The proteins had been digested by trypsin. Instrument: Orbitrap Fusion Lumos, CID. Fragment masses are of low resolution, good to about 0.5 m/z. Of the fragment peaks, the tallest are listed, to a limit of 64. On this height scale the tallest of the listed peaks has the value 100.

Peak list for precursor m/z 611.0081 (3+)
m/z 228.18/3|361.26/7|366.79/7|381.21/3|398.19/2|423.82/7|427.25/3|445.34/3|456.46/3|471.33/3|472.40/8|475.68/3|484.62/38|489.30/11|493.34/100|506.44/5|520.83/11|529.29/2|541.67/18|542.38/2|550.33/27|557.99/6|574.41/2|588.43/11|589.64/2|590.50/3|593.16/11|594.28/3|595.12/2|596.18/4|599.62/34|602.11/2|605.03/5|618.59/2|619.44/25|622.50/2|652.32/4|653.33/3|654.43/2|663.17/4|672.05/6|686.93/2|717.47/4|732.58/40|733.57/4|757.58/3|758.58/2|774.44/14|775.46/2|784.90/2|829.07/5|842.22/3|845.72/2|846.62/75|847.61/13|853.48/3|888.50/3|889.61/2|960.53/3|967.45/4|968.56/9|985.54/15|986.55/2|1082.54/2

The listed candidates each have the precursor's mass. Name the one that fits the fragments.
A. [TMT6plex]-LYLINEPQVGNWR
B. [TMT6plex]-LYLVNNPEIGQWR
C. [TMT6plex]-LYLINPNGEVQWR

Candidate C. Matched b and y ions stand at 10 for A, 5 for B and 14 for C.

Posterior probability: 99%
Interpreted peaks:
y8^2: 493.34
b5: 846.62
b4: 732.58
y9^2: 550.33
b3: 619.44
y9-H2O^2 or y9-NH3^2: 541.67
y8: 985.54
y6: 774.44
b5 isotope: 847.61
y4: 588.43
y3: 489.30
y8-NH3: 968.56
y2: 361.26
b10^2: 672.05
b8^2: 557.99
b12^2: 829.07
b2: 506.44
b4 isotope: 733.57
y5: 717.47
y7: 888.50
y3-H2O: 471.33
b9^2: 622.50
y9-NH3: 1082.54
y7 isotope: 889.61
y8 isotope: 986.55
y6 isotope: 775.46